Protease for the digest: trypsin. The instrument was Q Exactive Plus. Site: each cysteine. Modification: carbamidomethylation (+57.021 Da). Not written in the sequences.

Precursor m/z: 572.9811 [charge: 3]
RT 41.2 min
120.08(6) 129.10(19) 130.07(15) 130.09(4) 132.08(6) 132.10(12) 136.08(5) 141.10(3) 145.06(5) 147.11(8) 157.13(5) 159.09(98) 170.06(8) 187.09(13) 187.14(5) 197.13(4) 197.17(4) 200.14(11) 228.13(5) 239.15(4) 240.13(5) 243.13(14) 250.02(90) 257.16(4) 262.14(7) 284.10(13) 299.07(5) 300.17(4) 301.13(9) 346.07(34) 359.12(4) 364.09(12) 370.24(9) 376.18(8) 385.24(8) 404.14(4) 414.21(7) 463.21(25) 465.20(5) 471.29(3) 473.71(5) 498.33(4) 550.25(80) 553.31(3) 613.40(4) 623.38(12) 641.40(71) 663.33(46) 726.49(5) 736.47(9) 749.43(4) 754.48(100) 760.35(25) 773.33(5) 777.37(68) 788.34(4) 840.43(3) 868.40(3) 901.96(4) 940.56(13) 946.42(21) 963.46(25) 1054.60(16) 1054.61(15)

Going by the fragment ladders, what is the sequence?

The precursor sits at m/z 572.9811 with charge 3+, so the neutral mass is 1715.921 Da.

y series, read from the C-terminus, starting from water plus a proton (19.018):
y1 147.11: +128.09 = K
y2 262.14: +115.03 = D
y3 376.18: +114.04 = N
y4 463.21: +87.03 = S
y5 550.25: +87.04 = S
y6 663.33: +113.08 = L/I
y7 777.37: +114.04 = N
y8 963.46: +186.09 = W
Beyond the last y ion, up to the whole peptide (MH+): 753.47 = a gap, not read here

b ions read from the N-terminal end; the starting point is a proton (1.007):
b2 257.16: +256.15 = perhaps K + Q (order unknown)
b3 370.24: +113.08 = L/I
b4 471.29: +101.05 = T
b6 641.40: +170.11 = perhaps A + V, or G + L/I (order unknown)
b7 754.48: +113.08 = L/I
b8 940.56: +186.08 = W
b9 1054.60: +114.04 = N

The steps fix (256.15 Da)LT(170.11 Da)LWNLSSNDK, where a mass stands for residues that they leave open. Read L as L or I.

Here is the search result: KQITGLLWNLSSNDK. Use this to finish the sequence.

- KQ: calculated 256.154, observed 256.15
- GL: calculated 170.106, observed 170.11
The whole peptide comes to 1715.921 Da, against 1715.921 measured.

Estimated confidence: 0.99
What each peak is:
120.08,b2-H2O++
129.10,y1-H2O
130.09,y1-NH3
147.11,y1
159.09,immonium W
200.14,int(NL-CO)
228.13,int(NL)
239.15,b2-H2O
240.13,b2-NH3
257.16,b2
262.14,y2
300.17,int(LW)
301.13,int(WN)
370.24,b3
376.18,y3
385.24,int(ITGL)
404.14,int(SSND)
414.21,int(LWN)
463.21,y4
471.29,b4
473.71,y8-NH3++
550.25,y5
613.40,a6
623.38,b6-H2O
641.40,b6
663.33,y6
726.49,a7
736.47,b7-H2O
754.48,b7
760.35,y7-NH3
777.37,y7
940.56,b8
946.42,y8-NH3
963.46,y8
1054.60,b9